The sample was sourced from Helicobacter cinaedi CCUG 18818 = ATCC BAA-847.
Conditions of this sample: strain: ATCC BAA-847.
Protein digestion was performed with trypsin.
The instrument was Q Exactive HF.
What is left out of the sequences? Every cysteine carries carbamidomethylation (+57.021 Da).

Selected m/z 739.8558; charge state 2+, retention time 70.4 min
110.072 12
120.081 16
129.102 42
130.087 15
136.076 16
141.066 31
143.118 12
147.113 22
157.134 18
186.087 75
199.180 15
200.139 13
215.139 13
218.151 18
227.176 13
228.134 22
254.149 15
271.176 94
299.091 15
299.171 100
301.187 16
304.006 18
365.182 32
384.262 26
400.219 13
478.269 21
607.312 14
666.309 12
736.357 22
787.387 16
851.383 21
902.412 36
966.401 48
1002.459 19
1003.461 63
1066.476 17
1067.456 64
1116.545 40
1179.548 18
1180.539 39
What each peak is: y1-H2O 129.102 | y1-NH3 130.087 | y1 147.113 | b3 186.087 | IL-CO internal 199.180 | y2-H2O 200.139 | LT internal 215.139 | y2 218.151 | IL internal 227.176 | a4 271.176 | b4 299.171 | y3-CH4SO 301.187 | y3 365.182 | y4 478.269 | y5 607.312 | y6 736.357 | y7-CH4SO 787.387 | y7 851.383 | y8-CH4SO 902.412 | y8 966.401 | y9-CH4SO 1003.461 | y9 1067.456 | y10-CH4SO 1116.545 | y10 1180.539
Proposed sequence: GGAILTN(deam)DEELM(ox)AK (prob. 99%)
Formula: C61H103N15O25S
Calculated monoisotopic mass: 1477.6970 Da
Cleavages seen: 11 of 13
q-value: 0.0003
Protein match: Serine hydroxymethyltransferase (glyA, A0ABN0BBL3)
Location: 233-246
Taxon: Helicobacter cinaedi